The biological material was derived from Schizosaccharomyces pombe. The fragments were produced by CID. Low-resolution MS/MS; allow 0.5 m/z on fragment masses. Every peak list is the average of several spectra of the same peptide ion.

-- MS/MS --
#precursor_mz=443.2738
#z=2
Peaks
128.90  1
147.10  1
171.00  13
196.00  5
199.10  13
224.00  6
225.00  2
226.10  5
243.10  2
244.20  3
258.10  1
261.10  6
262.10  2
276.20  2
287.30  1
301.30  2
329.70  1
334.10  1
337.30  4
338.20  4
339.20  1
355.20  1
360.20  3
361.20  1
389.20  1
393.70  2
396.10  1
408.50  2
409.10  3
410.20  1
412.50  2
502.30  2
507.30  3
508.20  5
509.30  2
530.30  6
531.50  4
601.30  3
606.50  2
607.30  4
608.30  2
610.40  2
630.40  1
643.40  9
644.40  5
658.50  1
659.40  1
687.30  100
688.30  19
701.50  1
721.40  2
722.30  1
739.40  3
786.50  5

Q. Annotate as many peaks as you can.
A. {"y2 +EK": 276.20, "y6": 687.30, "y7 +V": 786.50, "y7²⁺": 393.70, "b2 +VV": 199.10, "b7": 739.40, "a2": 171.00, "y6 isotope": 688.30}

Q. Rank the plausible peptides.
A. VVGQLLEK, firm